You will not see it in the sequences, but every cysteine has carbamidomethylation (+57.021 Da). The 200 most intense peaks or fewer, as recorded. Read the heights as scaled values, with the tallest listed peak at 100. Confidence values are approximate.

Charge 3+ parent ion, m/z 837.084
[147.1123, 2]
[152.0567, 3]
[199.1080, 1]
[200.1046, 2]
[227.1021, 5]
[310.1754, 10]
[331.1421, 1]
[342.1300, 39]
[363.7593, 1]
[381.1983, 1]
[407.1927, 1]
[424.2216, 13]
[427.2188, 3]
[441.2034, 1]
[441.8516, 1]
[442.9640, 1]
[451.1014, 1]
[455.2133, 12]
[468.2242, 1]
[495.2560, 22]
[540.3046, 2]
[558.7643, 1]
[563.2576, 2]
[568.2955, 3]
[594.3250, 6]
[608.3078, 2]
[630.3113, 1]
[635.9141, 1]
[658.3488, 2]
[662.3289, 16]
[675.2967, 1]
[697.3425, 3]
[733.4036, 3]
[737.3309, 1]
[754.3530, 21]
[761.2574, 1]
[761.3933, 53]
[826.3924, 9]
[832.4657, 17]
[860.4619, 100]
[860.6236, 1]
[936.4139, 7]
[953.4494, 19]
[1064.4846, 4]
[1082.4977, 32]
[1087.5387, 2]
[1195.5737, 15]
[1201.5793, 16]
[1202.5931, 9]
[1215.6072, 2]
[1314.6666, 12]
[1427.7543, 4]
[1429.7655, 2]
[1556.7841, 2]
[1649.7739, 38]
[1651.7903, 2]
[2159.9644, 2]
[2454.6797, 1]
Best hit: SRGDFVVVPEDLLEQACVANYK (0.99)
Mods: only the fixed ones | Formula: C110H173N29O36S | Monoisotopic mass: 2508.2319 Da | Share of listed intensity explained: 91% | Bonds covered: 14 of 21 | Protein: Acetyl-CoA carboxylase (pod-2, H2L0M0) | Position in protein: 315-336 | Taxon: Caenorhabditis elegans | Measured neutral mass: 2508.230 Da | Order not shown by the fragments: S1-F5, P9-D11, Q15-A16
Explained peaks:
y1 147.1123
y2 310.1754
y3 424.2216
y4 495.2560
y5 594.3250
y6 754.3530
y8 953.4494
y9 1082.4977
y10 1195.5737
y14 1649.7739
b5 563.2576
b6 662.3289
b7 761.3933
b7²⁺ 381.1983
b8 860.4619
b11 1201.5793
b12 1314.6666
b13 1427.7543
b14 1556.7841
y3-NH3 407.1927
y6-NH3 737.3309
y8-NH3 936.4139
y9-H2O 1064.4846
a8 832.4657
int(PE-CO) 199.1080
int(QA) 200.1046
int(PE) 227.1021
int(ACV) 331.1421
int(PED) 342.1300
int(PEDL) 455.2133
int(PEDLL) 568.2955
int(PEDLLE) 697.3425
b11 iso1 1202.5931

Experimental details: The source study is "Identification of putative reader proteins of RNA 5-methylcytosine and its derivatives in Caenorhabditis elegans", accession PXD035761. Sample from Caenorhabditis elegans. Recorded for this sample: material: whole worm lysate, RNA bait pulldown; time: gravid adult; medium: NGM plates with E. coli HB101. Proteolysis was carried out with trypsin. The instrument in this experiment was Q Exactive. Fragments with a clear isotope pattern were recalculated as singly charged ions.